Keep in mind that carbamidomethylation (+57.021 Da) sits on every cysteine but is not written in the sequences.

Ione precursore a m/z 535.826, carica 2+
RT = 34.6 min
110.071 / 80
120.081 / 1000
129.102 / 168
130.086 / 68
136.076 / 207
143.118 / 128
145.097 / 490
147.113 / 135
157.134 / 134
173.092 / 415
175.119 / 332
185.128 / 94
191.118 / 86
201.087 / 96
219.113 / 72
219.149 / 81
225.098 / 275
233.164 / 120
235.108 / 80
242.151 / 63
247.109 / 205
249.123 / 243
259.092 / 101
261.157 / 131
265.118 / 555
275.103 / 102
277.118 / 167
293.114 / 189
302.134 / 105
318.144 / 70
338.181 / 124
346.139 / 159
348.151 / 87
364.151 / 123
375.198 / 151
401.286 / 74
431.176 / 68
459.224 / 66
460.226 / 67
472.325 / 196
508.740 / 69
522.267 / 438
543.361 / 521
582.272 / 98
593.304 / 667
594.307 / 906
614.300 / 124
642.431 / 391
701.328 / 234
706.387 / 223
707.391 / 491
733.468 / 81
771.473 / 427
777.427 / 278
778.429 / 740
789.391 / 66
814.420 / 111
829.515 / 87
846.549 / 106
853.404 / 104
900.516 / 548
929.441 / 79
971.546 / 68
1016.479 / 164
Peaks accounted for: y1 = 147.11, y6 = 733.47, y7 = 846.55, b2 = 225.10, b3 = 338.18, y1-H2O = 129.10, y1-NH3 = 130.09, y7-NH3 = 829.52, Imm-H = 110.07, Imm-F = 120.08
What it could be:
* HSLILGFRK: 60%
Likely co-fragmented peptide: TAEEVAALIR [z=2] - b2 = 173.09, y1 = 175.12, b3 = 302.13, y3 = 401.29, b4 = 431.18, y4 = 472.33, y5 = 543.36, y6 = 642.43, y7 = 771.47, y8 = 900.52, y9 = 971.55

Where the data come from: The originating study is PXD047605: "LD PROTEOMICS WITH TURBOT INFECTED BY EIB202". Biological source: Scophthalmus maximus. Sample conditions: material: liver lipid droplets; time: 48 hours post-injection; treatment: PBS injection (control). Proteolysis was carried out with trypsin. Acquired on Q Exactive HF with HCD.